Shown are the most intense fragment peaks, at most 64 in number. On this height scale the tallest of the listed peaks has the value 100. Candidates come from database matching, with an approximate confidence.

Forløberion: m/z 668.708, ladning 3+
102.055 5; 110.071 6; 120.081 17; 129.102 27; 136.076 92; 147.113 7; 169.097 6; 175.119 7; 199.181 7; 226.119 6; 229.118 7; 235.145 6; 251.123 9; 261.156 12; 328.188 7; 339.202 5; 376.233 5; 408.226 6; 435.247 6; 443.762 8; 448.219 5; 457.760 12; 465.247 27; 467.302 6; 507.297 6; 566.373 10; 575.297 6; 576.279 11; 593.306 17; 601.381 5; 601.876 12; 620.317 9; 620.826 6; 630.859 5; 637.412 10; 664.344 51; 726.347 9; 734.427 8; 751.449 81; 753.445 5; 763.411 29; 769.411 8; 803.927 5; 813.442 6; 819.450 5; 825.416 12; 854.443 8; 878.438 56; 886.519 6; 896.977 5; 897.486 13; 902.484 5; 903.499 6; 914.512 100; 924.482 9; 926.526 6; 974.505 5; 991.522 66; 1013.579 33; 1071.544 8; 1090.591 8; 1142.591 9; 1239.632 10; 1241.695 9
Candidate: KPQIVANYVLDVAQGFNK
Confidence in the match: tentative
Close rivals: KPQLVANYVLDVAQGFNK, tentative
Observed mass: 2003.102 Da
Annotation, taking the likeliest candidate:
- 914.512: b8
- 136.076: Imm-Y
- 751.449: b7
- 991.522: y9
- 878.438: y8
- 664.344: y6
- 1013.579: b9
- 763.411: y7
- 129.102: y1-H2O
- 465.247: y4
- 593.306: y5
- 120.081: Imm-F
- 897.486: b8-NH3
- 457.760: b8^2
- 261.156: y2
- 576.279: y5-NH3
- 566.373: b5
- 637.412: b6
- 1241.695: b11
- 769.411: y14^2
- 734.427: b7-NH3
- 1090.591: y10
- 147.113: y1
- 229.118: LD internal
- 328.188: VLD internal
- 507.297: b9^2
- 886.519: a8
- 169.097: b3-NH3^2
- 408.226: y3
- 226.119: PQ internal
- 467.302: b4
- 376.233: b7^2
- 339.202: PQI internal
- 974.505: y9-NH3
- 448.219: y4-NH3

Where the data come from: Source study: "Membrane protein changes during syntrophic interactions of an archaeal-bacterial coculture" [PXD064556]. Species in the dataset: Nitratidesulfovibrio vulgaris str. Hildenborough and Methanococcus maripaludis S2. Experimental condition: treatment: monoculture; material: whole cells; medium: CCMA medium, anaerobic, 37 °C; time: stationary phase. Digestion enzyme: trypsin. Data were collected with HCD fragmentation on Orbitrap Exploris 480.